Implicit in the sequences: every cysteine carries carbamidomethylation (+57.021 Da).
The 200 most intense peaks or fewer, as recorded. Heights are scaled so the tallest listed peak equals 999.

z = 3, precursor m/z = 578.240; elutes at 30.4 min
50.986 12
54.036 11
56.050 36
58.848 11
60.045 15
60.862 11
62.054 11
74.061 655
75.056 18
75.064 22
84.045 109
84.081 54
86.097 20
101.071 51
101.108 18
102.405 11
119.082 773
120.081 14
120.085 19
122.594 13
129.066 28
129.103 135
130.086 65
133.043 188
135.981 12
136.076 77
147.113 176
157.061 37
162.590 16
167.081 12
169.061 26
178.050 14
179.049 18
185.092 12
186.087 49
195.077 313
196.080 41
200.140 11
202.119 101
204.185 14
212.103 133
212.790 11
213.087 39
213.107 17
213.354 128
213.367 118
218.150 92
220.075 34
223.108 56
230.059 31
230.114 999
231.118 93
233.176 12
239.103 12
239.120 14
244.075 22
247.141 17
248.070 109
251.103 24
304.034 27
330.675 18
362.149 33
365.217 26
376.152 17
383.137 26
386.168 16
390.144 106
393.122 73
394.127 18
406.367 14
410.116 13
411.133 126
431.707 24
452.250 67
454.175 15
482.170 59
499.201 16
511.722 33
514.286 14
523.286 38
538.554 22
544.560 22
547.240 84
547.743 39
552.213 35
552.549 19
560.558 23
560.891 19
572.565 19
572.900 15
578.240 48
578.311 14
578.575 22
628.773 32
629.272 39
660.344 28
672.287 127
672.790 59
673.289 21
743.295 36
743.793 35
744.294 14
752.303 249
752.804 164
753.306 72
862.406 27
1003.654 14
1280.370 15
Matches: {"TQCSYACSDHASFAK": "confident"}
Modified residues: only the fixed ones | Formula: C71H105N21O26S2 | Monoisotopic mass: 1731.6981 Da | Cleavages seen: 13 of 14 | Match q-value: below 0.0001 | Source protein: Peptide hydrolase (CNAG_04269, J9VWM8) | Residues: 330-344
Peak assignments: 60.045 immonium S | 74.061 y1++ | 84.045 immonium Q-NH3 | 84.081 immonium K-NH3 | 101.071 immonium Q | 101.108 immonium K | 120.081 immonium F | 129.103 y1-H2O+ | 130.086 y1-NH3+ | 133.043 immonium C(cam) | 136.076 immonium Y | 147.113 y1+ | 200.140 y2-H2O+ | 202.119 a2+ | 212.103 b2-H2O+ | 213.087 b2-NH3+ | 213.107 b2-H2O+ 13C | 218.150 y2+ | 220.075 internal CS-CO | 223.108 internal SY-CO | 230.059 internal CS-H2O | 230.114 b2+ | 231.118 b2+ 13C | 248.070 internal CS | 251.103 internal SY | 330.675 y6++ | 362.149 a3+ | 365.217 y3+ | 390.144 b3+ | 393.122 internal CSY-H2O | 394.127 internal CSY-H2O 13C | 411.133 internal CSY | 431.707 y8++ | 452.250 y4+ | 482.170 internal CSYA | 511.722 y9++ | 523.286 y5+ | 544.560 y14+++ | 547.240 y10++ | 547.743 y10++ 13C | 572.565 p-NH3+++ | 572.900 p-NH3+++ 13C | 578.240 p+++ | 578.575 p+++ 13C | 628.773 y11++ | 629.272 y11++ 13C | 660.344 y6+ | 672.287 y12++ | 672.790 y12++ 13C | 673.289 y12++ 13C2 | 743.295 y13-H2O++ | 743.793 y13-H2O++ 13C | 744.294 y13-H2O++ 13C2 | 752.303 y13++ | 752.804 y13++ 13C | 753.306 y13++ 13C2 | 862.406 y8+

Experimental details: The sample derives from Cryptococcus neoformans VNI. Experimental condition: strain: clinical isolate 2807 (VNI); material: cytoplasmic protein extract of yeast cells; medium: minimal medium. The proteins had been digested by trypsin. MS instrument: Q Exactive HF.